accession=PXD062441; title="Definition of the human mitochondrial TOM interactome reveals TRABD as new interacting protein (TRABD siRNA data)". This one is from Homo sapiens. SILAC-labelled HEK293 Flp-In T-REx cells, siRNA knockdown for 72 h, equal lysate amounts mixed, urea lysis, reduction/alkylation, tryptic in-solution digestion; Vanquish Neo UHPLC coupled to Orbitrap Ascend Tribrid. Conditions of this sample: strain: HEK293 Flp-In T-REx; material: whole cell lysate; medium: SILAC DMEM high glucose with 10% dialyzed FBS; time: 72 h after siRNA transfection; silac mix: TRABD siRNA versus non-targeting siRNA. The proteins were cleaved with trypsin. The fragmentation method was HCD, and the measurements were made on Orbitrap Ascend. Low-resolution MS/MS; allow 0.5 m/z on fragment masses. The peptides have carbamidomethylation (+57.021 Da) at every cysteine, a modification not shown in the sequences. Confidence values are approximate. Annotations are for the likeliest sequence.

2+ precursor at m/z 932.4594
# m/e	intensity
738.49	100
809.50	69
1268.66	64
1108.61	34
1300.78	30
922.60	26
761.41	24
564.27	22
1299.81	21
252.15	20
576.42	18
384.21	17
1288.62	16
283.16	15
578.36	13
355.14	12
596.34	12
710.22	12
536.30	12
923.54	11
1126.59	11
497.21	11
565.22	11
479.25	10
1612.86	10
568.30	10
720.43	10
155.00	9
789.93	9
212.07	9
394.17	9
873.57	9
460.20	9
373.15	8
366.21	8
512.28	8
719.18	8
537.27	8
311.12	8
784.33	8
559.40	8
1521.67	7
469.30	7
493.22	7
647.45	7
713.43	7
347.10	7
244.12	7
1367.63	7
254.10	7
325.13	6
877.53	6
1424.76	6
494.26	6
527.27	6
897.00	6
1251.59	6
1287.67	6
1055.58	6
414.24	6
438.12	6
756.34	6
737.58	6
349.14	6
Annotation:
* 212.07 = y2
* 283.16 = y3
* 384.21 = y4
* 512.28 = y5
* 738.49 = y7
* 809.50 = y8
* 922.60 = y9
* 1108.61 = y10
* 1268.66 = y11
* 1367.63 = y12
* 1424.76 = y13
* 1521.67 = y14
* 761.41 = y14++
* 789.93 = y15++
* 497.21 = b6
* 596.34 = b7
* 756.34 = b8
* 1055.58 = b10
* 1126.59 = b11
* 366.21 = y4-H2O
* 720.43 = y7-H2O
* 1251.59 = y11-NH3
* 325.13 = b4-H2O
* 479.25 = b6-H2O
* 578.36 = b7-H2O
* 469.30 = a6
* 568.30 = a7
Call: VGEGPGVCWLAPEQTAGK(+8.01)
Probability: 99%
PTMs: a heavy SILAC label on K18
Mass error: -1.8 ppm
Explained intensity: 58%
Backbone bonds with an ion: 13 of 17
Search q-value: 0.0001
Protein: Aminopeptidase B (RNPEP, Q9H4A4)
Organism: Homo sapiens
Measured neutral mass: 1862.904 Da
Order taken from the database: V1-E3, P12-E13, G17-K18